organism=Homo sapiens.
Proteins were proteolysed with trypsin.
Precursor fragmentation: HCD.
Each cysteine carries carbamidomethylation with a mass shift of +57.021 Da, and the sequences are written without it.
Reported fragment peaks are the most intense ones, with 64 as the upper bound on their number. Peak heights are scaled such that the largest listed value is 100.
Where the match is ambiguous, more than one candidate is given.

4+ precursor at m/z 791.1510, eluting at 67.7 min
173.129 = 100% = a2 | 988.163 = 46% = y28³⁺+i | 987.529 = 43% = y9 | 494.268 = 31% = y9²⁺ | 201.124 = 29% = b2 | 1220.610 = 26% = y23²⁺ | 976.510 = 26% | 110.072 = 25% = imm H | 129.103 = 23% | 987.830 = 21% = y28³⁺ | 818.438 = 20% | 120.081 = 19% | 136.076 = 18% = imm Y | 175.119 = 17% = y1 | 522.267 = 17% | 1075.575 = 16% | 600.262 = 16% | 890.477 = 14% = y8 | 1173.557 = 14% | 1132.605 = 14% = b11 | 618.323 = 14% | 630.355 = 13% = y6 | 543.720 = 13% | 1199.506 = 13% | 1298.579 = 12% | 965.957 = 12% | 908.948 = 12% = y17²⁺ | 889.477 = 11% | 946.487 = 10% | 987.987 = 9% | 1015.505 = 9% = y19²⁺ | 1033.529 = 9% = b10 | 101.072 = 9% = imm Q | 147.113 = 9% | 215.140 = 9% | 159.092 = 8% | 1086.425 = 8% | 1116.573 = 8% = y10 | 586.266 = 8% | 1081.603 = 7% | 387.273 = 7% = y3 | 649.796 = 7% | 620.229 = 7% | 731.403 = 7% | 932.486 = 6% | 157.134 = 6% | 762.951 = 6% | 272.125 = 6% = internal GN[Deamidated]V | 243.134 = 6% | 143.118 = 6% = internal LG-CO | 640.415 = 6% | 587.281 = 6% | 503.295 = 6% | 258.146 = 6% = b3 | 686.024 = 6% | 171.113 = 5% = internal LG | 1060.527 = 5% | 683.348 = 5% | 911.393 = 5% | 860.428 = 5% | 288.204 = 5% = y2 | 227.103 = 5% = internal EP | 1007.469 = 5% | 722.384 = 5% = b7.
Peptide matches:
1. SLGN[Deamidated]VIHPDVVVNGGQDQSKEPPYGADVLR: 99%
Mods: deamidation on N4 | Elemental formula: C137H217N39O47 | Calculated mass: 3160.5789 Da | Error: -1.3 ppm | Matched intensity: 56% | Backbone bonds with an ion: 13 of 29 | Organism: Homo sapiens | Observed mass: 3160.575 Da | Stretches of unproven order: S1-L2, N4-H7, P8-V10, V12-N13, G14-K20, P23-Y24, G25-D27